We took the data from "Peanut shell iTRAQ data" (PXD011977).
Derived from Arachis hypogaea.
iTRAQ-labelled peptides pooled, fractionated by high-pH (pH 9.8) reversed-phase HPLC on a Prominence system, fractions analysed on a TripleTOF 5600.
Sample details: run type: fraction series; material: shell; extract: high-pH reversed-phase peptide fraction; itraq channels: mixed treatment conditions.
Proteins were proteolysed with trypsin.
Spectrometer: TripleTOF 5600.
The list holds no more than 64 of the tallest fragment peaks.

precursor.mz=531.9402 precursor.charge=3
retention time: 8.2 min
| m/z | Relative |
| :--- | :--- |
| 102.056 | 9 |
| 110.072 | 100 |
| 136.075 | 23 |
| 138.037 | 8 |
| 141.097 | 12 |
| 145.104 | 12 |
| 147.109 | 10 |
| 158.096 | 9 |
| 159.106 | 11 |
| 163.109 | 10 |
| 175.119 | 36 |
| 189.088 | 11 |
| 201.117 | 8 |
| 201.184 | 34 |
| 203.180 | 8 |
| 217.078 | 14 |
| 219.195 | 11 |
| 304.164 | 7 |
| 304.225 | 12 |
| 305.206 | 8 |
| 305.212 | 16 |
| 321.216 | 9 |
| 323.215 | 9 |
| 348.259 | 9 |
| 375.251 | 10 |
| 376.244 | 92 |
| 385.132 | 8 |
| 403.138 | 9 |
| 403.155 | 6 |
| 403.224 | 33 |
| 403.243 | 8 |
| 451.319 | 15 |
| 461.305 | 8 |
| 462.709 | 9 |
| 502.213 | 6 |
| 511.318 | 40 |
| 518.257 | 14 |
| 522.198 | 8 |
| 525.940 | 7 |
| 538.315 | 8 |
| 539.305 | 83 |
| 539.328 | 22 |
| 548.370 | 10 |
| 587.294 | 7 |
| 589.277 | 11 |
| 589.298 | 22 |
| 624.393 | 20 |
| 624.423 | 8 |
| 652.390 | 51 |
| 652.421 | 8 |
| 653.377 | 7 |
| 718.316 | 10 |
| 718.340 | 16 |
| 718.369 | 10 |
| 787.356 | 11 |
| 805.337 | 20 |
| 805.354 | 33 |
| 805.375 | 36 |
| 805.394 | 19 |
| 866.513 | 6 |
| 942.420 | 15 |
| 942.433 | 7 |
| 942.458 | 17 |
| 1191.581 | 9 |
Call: [iTRAQ8plex]-AYLHSEADVER - 99%
Molecular formula: C62[13C]7H108N19[15N]O23
Theoretical neutral mass: 1592.8101 Da
Precursor mass error: -7.1 ppm
Bond coverage: 10 of 10
Observed mass: 1592.799 Da
Residues the ladder does not order: none
Identified fragments: {"E immonium": 102.056, "H immonium": 110.072, "Y immonium": 136.075, "y1-17": 158.096, "y1": 175.119, "y2": 304.164, "whole tag": 305.212, "a1": 348.259, "b1": 376.244, "y3": 403.224, "y8-18^2": 462.709, "a2": 511.318, "y4": 518.257, "p-18^3": 525.940, "b2": 539.305, "b8-18^2": 587.294, "y5": 589.298, "a3": 624.393, "b3": 652.390, "y6": 718.340, "y7-18": 787.356, "y7": 805.375, "y8": 942.433, "b8": 1191.581}